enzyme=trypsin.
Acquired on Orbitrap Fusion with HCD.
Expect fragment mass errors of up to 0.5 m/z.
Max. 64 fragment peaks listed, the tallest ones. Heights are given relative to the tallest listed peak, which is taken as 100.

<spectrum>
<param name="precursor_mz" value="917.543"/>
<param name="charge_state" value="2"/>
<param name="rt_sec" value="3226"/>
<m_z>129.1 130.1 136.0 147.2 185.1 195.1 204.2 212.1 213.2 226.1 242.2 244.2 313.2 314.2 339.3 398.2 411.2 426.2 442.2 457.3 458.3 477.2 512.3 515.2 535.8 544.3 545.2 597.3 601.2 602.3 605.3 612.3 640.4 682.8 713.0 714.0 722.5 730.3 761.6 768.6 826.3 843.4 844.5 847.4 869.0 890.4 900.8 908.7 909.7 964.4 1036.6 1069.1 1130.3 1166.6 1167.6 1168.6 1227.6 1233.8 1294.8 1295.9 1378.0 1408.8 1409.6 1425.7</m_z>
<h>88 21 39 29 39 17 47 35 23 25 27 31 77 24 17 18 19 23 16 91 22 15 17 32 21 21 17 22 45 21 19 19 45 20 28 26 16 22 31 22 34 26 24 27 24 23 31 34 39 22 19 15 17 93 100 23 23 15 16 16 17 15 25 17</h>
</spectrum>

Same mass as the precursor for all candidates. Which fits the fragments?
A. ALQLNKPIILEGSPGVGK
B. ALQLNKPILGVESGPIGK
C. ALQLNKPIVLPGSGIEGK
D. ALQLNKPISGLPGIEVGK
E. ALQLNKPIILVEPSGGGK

A, peptide ALQLNKPIILEGSPGVGK.

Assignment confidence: 0.99
Fragment matches:
129.1 → y1-18
147.2 → y1
185.1 → b2
204.2 → y2
313.2 → b3
398.2 → a4
426.2 → b4
457.3 → y5
458.3 → y5 M+1
512.3 → a5
544.3 → y6
601.2 → y7
602.3 → y7 M+1
640.4 → a6
730.3 → y8
761.6 → y15^2+
843.4 → y9
908.7 → precursor-18^2+
1166.6 → y12
1233.8 → b11
1294.8 → y13
1408.8 → y14